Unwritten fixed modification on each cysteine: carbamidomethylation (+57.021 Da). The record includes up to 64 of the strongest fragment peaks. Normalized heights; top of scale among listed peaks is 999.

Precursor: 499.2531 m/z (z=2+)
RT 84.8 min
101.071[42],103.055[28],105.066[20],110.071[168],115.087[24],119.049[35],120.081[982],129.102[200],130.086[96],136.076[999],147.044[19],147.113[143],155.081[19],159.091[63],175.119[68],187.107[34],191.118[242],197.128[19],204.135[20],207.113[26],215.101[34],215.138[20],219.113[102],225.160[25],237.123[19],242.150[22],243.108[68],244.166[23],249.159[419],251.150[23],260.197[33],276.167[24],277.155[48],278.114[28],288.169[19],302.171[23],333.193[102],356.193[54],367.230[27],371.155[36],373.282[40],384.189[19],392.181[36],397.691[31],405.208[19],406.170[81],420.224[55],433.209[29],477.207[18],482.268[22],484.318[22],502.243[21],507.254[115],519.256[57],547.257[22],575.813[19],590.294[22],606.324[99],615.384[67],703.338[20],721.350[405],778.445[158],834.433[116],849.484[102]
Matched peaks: 147.113 [y1 +K], 333.193 [y2 +W], 420.224 [y3 +S], 507.254 [y4 +S], 606.324 [y5 +V], 721.350 [y6 +D], 834.433 [y7 +L], 277.155 [b2 +YL], 392.181 [b3 +D], 129.102 [y1-H2O], 130.086 [y1-NH3], 703.338 [y6-H2O], 249.159 [a2], 187.107 [int. VS], 215.101 [int. DV], 136.076 [imm. Y], 159.091 [imm. W]
Possible identities:
1. YLDVSSWK	high
Chemical formula: C47H68N10O14
Theoretical neutral mass: 996.4916 Da
Mass error: +0.0 ppm
Cleavages seen: 7 of 7
Protein match: Transmembrane protease serine 4 (Tmprss4, Q8VCA5)
Position in protein: 248-255
Organism: Mus musculus
Apparently also in the isolation window: FAYNQLIK (2+, m/z 498.78): 219.113 [b2], 260.197 [y2], 373.282 [y3], 615.384 [y5], 778.445 [y6], 849.484 [y7]

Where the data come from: organism=Mus musculus. Conditions of this sample: genotype: wild type; material: intestine; extract: integral membrane fraction (carbonate-extracted); time: adult. Peptides were produced with trypsin as the protease.